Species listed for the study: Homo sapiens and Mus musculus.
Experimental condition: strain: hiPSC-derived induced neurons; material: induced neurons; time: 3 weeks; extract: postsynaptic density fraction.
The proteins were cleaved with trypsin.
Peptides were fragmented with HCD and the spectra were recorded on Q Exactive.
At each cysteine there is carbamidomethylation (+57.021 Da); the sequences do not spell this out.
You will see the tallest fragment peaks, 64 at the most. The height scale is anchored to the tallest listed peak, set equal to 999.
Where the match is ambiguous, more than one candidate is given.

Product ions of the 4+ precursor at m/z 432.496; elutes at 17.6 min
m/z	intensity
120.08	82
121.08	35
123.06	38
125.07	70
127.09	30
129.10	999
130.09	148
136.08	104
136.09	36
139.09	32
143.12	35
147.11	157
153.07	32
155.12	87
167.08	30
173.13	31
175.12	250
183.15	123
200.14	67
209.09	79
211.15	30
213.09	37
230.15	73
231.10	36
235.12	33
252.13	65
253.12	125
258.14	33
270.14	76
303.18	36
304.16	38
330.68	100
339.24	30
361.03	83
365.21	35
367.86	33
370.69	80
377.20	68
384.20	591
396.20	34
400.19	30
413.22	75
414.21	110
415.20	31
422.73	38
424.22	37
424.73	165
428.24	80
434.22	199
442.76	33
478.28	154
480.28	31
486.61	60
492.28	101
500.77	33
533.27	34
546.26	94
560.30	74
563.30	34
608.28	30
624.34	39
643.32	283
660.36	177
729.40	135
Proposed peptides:
1) [Delta:H(2)C(2)]-DKPIKTETKPSVTEK (confidence 0.85)
Modified residues: an acetaldehyde adduct on the N-terminus
Explained intensity: 40%
Backbone bonds with an ion: 7 of 14
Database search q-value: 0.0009
Organism: Homo sapiens
Peak identities: 147.11 y(1); 377.20 y(3); 563.30 y(5); 660.36 y(6); 330.68 y(6)++; 560.30 y(10)++; 624.34 y(11)++; 729.40 y(13)++; 486.61 y(13)+++; 270.14 b(2); 480.28 b(4); 129.10 y(1)-H2O; 130.09 y(1)-NH3; 258.14 y(2)-H2O; 500.77 y(9)-H2O++; 252.13 b(2)-H2O; 253.12 b(2)-NH3; 428.24 precursor-NH3++++; 339.24 int(KPI)